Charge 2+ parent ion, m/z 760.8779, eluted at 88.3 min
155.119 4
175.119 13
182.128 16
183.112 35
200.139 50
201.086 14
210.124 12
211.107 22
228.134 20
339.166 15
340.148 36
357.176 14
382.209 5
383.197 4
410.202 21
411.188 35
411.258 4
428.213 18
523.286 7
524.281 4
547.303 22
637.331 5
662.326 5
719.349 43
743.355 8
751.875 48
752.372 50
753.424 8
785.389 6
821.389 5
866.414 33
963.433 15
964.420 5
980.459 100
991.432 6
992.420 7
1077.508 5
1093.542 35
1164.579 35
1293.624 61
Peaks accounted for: 175.119 (y1 +R) | 547.303 (y4 +C[Carbamidomethyl]LV) | 662.326 (y5 +D) | 719.349 (y6 +G) | 866.414 (y7 +F) | 980.459 (y8 +N) | 1093.542 (y9 +I) | 1164.579 (y10 +A) | 1293.624 (y11 +E) | 228.134 (b2 +QV) | 357.176 (b3 +E) | 428.213 (b4 +A) | 963.433 (y8-NH3) | 210.124 (b2-H2O) | 211.107 (b2-NH3) | 339.166 (b3-H2O) | 340.148 (b3-NH3) | 410.202 (b4-H2O) | 411.188 (b4-NH3) | 523.286 (b5-H2O) | 637.331 (b6-H2O) | 200.139 (a2) | 751.875 (p-H2O^2+) | 201.086 (internal EA) | 752.372 (p-H2O^2+ iso1)
Putative peptide: QVEAINFGDC[Carbamidomethyl]LVR
P(correct): 0.99
Formula: C65H105N19O21S; Calculated monoisotopic mass: 1519.7453 Da; Precursor mass error: -2.7 ppm; Matched intensity: 86%; Precursor neutral mass: 1519.741 Da; Order taken from the database: Q1-V2, C10-V12

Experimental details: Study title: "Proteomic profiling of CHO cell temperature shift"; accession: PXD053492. Sampled organism(s): Cricetulus griseus. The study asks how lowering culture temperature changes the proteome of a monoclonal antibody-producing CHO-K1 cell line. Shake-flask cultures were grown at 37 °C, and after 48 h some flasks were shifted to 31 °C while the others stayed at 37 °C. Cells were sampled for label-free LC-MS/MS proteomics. Sample conditions: strain: CHO-K1 (monoclonal antibody producing); material: cells; medium: SFM-II; treatment: 37 °C (no shift). The peptides come from proteins digested with trypsin. For these measurements the instrument was Orbitrap Eclipse and fragmentation was done by HCD.